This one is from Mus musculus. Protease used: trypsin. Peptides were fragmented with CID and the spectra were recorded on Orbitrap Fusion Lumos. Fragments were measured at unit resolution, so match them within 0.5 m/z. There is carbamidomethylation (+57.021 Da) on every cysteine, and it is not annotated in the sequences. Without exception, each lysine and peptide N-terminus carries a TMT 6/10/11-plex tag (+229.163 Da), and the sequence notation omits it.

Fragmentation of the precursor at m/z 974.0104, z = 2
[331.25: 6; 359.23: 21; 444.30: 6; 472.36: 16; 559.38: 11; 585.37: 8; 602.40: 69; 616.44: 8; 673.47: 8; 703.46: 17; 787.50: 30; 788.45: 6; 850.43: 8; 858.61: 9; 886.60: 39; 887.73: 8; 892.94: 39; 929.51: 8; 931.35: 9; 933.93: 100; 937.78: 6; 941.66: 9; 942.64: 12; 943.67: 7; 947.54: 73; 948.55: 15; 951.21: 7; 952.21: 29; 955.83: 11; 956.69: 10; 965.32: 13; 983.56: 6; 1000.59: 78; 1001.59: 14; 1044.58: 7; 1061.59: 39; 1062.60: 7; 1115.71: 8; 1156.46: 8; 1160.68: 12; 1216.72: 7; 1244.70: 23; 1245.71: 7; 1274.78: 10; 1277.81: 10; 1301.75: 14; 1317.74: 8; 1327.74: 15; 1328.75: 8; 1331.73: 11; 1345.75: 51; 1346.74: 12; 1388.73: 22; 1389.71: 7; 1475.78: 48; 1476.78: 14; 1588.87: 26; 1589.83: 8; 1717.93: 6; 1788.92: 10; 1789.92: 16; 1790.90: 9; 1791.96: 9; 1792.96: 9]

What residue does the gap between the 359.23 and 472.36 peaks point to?
A residue mass of 113.08, that of leucine or isoleucine (L/I), matches the observed gap of 113.13.

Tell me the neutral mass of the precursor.
1946.006 Da; that is (m/z − 1.00728) times 2.

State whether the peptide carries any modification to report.
The answer is no.

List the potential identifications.
EISGGNVNPFTPGVSSR
Reliability: 99%

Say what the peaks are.
b8: 1000.59
y9: 947.54
y6: 602.40
b11: 1345.75
y15: 1475.78
b7: 886.60
y10: 1061.59
b6: 787.50
y16: 1588.87
b10: 1244.70
y14: 1388.73
b1: 359.23
y7: 703.46
b2: 472.36
b11-H2O: 1327.74
y9 isotope: 948.55
b8 isotope: 1001.59
y15 isotope: 1476.78
p-H2O++: 965.32
b11 isotope: 1346.74
y11: 1160.68
y13: 1331.73
b3: 559.38
y12: 1274.78
a7: 858.61
b7 isotope: 887.73
y9-H2O: 929.51
y6-NH3: 585.37
a11: 1317.74
y8: 850.43
y16 isotope: 1589.83
b5: 673.47
b4: 616.44
a10: 1216.72
b10 isotope: 1245.71
y14 isotope: 1389.71
y10 isotope: 1062.60
y10-NH3: 1044.58
a2: 444.30
b8-NH3: 983.56
b6 isotope: 788.45

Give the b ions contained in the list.
b1, b2, b3, b4, b5, b6, b7, b8, b10 and b11.

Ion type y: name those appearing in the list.
y6, y7, y8, y9, y10, y11, y12, y13, y14, y15 and y16.